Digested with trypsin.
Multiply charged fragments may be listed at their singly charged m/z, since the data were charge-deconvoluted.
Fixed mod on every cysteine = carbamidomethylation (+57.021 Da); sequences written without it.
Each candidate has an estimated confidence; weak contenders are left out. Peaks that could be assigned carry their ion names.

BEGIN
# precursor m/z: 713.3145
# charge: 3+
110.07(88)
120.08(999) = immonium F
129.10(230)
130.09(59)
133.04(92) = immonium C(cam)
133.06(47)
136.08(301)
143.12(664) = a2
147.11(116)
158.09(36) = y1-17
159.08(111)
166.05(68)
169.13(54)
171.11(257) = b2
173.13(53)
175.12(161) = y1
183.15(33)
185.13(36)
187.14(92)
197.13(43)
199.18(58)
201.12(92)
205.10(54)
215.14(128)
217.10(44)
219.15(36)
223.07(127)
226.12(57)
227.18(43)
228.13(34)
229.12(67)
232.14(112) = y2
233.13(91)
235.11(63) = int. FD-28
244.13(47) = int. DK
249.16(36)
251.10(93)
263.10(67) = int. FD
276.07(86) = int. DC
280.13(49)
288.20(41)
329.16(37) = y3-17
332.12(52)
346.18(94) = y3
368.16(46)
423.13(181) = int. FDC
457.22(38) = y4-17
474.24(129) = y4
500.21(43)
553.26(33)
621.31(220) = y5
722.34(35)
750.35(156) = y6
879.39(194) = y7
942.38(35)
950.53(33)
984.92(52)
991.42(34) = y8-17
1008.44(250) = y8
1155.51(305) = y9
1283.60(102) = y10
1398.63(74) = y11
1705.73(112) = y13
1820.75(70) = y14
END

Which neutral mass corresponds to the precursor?
With 1.00728 as the proton mass, (m/z − 1.00728) × 3 = 2136.922 Da.

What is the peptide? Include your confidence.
{"AVFDCFDKFEEEFQNGR": "near certain"}

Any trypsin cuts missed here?
1: after K8.

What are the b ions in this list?
b2.

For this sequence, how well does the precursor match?
Expected m/z 713.3143; deviation +0.3 ppm.

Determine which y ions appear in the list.
y1, y2, y3, y4, y5, y6, y7, y8, y9, y10, y11, y13 and y14.